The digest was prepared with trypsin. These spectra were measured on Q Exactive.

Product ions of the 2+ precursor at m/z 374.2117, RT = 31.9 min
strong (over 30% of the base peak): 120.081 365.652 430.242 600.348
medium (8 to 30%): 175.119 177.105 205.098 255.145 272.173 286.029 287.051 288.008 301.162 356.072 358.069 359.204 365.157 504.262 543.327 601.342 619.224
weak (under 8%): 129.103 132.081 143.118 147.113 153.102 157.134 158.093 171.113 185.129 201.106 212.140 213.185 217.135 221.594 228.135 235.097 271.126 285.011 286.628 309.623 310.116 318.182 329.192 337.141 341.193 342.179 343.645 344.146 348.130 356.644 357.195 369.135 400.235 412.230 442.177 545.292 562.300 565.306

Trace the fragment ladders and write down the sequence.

With a charge of 2+, the precursor at m/z 374.2117 amounts to 746.409 Da as a neutral molecule.

Start at 19.018 (water plus a proton) and follow the y series from the C-terminus:
y1 175.119: +156.101 = R
y2 272.173: +97.054 = P
y3 359.204: +87.031 = S
y4 430.242: +71.038 = A
y5 543.327: +113.085 = L/I
y6 600.348: +57.021 = G
From the last y ion to the intact peptide (MH+): 147.07 = F

Reading the b ions from the N-terminus, with a proton (1.007) as the start:
b2 205.098: +204.091 = a gap (could be F + G, in either order)
b3 318.182: +113.084 = L/I

FGIASPR matches; calculated mass 746.408 Da. The masses do not tell L from I, so that choice is not read from the ladders.

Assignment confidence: very high
Assignments:
ion	m/z
immonium F	120.081
internal-GI-CO	143.118
internal-IA-CO	157.134
y1-NH3	158.093
internal-GI	171.113
y1	175.119
a2	177.105
internal-IA	185.129
b2	205.098
y2-NH3	255.145
y2	272.173
b3	318.182
y3-H2O	341.193
y3-NH3	342.179
y3	359.204
y4-H2O	412.230
y4	430.242
y5	543.327
y6	600.348